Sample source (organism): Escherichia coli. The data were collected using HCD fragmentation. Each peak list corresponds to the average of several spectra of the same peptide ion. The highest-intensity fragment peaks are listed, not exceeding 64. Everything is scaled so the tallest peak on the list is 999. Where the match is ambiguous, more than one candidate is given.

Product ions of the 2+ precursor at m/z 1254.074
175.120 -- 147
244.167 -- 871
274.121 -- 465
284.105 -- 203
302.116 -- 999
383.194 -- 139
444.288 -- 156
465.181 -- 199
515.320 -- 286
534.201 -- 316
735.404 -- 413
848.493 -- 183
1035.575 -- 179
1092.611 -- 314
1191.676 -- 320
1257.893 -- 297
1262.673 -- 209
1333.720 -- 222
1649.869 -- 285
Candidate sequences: {"DWYSFSDDGTALDWLGYASLPK": "strong"}
Cleavages seen: 9 of 21; Protein match: Maltodextrin glucosidase (malZ, P21517); Location: 279-300
Matched peaks: {"244.167": "y2", "274.121": "a2", "284.105": "b2-H2O", "302.116": "b2", "444.288": "y4", "465.181": "b3", "515.320": "y5", "534.201": "b4-H2O", "735.404": "y7", "848.493": "y8", "1262.673": "y11", "1333.720": "y12"}